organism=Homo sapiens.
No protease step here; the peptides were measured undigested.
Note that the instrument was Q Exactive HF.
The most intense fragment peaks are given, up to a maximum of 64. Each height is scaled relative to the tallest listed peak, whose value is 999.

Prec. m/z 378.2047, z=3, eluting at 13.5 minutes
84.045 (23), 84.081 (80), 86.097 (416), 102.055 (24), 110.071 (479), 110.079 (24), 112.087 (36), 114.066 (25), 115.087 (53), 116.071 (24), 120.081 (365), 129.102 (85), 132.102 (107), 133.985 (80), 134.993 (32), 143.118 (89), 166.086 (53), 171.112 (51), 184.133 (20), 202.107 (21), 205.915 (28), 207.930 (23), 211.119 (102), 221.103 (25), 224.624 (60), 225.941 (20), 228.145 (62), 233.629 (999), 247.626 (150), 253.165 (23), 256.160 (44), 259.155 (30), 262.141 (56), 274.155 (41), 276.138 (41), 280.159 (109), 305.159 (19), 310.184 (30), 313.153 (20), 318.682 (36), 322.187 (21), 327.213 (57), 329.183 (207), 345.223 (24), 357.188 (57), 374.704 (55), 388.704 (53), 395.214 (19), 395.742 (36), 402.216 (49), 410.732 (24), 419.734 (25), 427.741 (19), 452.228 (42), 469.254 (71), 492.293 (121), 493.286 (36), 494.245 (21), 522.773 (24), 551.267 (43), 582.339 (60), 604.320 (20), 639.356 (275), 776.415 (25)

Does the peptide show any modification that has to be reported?
None.

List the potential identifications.
AREHGIRFF
Confidence: confident, 99%
Next best: none found

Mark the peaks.
110.071 Imm-H, 86.097 Imm-L/I, 120.081 Imm-F, 639.356 y5, 247.626 b4 2+, 211.119 b2-NH3, 143.118 int. GI-CO, 469.254 y3, 228.145 b2, 582.339 y4, 327.213 int. GIR, 357.188 b3, 166.086 y1, 171.112 int. GI, 402.216 b7-NH3 2+, 551.267 b5, 452.228 y3-NH3, 276.138 b5 2+, 112.087 Imm-R-NH3, 776.415 y6, 410.732 b7 2+, 522.773 y8-NH3 2+, 102.055 Imm-E, 84.045 Imm-E-H2O, 494.245 b4, 313.153 y2

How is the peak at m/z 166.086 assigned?
It is y1 at m/z 166.086: the last residue (F), charge 1+.

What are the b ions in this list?
b2, b3, b4, b5 and b7.